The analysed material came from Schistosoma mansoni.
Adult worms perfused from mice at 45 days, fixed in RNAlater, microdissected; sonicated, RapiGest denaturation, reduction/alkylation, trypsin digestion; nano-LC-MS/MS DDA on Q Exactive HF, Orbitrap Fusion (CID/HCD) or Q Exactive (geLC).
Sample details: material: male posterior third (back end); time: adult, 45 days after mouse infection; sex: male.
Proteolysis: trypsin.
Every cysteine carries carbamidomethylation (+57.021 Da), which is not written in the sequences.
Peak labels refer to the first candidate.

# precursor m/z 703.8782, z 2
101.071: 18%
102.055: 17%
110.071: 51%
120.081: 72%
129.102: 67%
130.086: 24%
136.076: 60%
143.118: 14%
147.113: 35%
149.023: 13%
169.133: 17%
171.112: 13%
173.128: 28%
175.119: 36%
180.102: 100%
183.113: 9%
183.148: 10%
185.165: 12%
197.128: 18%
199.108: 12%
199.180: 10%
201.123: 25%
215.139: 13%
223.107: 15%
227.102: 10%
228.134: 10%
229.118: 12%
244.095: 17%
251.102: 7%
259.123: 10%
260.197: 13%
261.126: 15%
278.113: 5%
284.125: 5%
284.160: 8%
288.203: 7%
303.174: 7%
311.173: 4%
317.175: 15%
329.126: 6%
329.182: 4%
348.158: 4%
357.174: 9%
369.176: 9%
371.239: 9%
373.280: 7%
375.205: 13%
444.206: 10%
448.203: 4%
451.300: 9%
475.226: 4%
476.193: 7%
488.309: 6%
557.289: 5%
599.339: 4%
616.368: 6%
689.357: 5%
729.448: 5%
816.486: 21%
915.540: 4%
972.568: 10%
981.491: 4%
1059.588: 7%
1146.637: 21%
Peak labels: imm Q = 101.071 | y1-H2O = 129.102 | y1-NH3 = 130.086 | y1 = 147.113 | b2-CH4SO = 197.128 | y2 = 260.197 | b2 = 261.126 | b3-CH4SO = 284.160 | b3 = 348.158 | y3 = 373.280 | y4 = 488.309 | y5-NH3 = 599.339 | y5 = 616.368 | y6 = 729.448 | y7 = 816.486 | y8 = 915.540 | y9 = 972.568 | y10 = 1059.588 | y11 = 1146.637
Best hit: LM[Oxidation]SSGVSLQDLLK
Est. probability: 0.99
Modified residues: oxidation on M2
Elemental formula: C60H107N15O21S
Theoretical neutral mass: 1405.7487 Da
Precursor error: -4.8 ppm
Explained intensity: 29%
Bonds covered: 11 of 12